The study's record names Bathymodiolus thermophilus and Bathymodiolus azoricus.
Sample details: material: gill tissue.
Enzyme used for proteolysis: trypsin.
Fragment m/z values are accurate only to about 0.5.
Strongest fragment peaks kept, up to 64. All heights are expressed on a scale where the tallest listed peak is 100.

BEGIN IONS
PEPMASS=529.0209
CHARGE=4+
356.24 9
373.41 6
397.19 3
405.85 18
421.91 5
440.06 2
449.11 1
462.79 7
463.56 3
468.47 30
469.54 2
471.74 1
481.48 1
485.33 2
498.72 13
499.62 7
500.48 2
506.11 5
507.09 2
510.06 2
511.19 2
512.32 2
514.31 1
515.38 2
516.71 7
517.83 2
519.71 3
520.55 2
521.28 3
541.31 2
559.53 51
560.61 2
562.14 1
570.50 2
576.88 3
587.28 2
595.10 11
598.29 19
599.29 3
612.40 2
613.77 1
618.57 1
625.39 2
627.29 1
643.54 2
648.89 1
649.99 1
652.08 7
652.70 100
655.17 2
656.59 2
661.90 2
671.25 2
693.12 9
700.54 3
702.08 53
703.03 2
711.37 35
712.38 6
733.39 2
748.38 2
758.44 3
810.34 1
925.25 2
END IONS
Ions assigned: 356.24 (b_3 or b_6++) | 405.85 (b_7++) | 468.47 (y_13+++) | 485.33 (b_4) | 498.72 (b_9++) | 559.53 (y_10++) | 595.10 (y_11++) | 598.29 (b_5) | 599.29 (b_5 M+1) | 652.70 (y_12++) | 702.08 (y_13++) | 711.37 (b_6) | 712.38 (b_6 M+1) | 758.44 (y_14++)
Best hit: HSMELLVDAPMDMGLGIKR - 0.99
Modifications: none
Formula: C90H153N25O27S3
Share of listed intensity explained: 73%
Bond coverage: 6 of 18
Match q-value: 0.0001
Neutral mass: 2112.054 Da
Stretches of unproven order: H1-E4, P10-R19